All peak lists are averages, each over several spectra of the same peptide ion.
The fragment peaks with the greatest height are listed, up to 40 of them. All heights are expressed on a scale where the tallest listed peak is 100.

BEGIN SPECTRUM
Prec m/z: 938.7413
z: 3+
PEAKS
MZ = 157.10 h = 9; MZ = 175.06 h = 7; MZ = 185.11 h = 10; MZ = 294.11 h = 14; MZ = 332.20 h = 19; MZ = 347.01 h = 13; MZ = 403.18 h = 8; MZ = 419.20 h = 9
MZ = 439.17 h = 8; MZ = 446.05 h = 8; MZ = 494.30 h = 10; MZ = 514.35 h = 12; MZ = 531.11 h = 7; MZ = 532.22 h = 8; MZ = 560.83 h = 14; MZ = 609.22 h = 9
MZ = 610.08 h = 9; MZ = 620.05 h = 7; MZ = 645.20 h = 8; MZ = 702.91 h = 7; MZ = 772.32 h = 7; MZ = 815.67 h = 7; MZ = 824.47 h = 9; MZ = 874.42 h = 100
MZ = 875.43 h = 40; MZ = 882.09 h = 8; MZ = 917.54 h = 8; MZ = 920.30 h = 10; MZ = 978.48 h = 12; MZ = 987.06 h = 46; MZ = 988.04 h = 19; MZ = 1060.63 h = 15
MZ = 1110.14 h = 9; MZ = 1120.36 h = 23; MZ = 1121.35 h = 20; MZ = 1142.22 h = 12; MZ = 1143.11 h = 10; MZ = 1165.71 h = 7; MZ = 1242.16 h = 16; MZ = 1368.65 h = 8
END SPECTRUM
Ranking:
* AIM[Oxidation]AQ[Deamidated]YM[Oxidation]PLDNQGEVPNHTHDEDR [0.85]
* AIM[Oxidation]AQYM[Oxidation]PLDN[Deamidated]QGEVPNHTHDEDR [0.05]
* AIM[Oxidation]AQYM[Oxidation]PLDNQ[Deamidated]GEVPNHTHDEDR [0.05]
The doubt is over which residue is modified.
PTMs: oxidation on M3, deamidation on Q5 and oxidation on M7
Calculated monoisotopic mass: 2813.2021 Da
Share of listed intensity explained: 45%
Backbone bonds with an ion: 12 of 23
Order not fixed by the main ion series: A1-I2, P8-L9, N11-V15, P16-H18, T19-D21, E22-D23
Labelled peaks for the first candidate:
| m/z | ion |
|---|---|
| 157.10 | a2 or y1-H2O |
| 175.06 | y1 |
| 185.11 | b2 |
| 332.20 | b3 |
| 403.18 | b4 |
| 419.20 | y3 |
| 514.35 | b5-H2O |
| 532.22 | b5 |
| 560.83 | y9^2+ |
| 620.05 | y16-H2O^3+ |
| 772.32 | y6 |
| 824.47 | y14^2+ |
| 882.09 | y15^2+ |
| 987.06 | y17^2+ |
| 1060.63 | y18^2+ |
| 1120.36 | y9 |
| 1121.35 | y9 isotope |
| 1142.22 | y19^2+ |
| 1242.16 | y21^2+ |

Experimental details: The sample was prepared from Zea mays. Peptides were fragmented with HCD. Expect fragment mass errors of up to 0.5 m/z.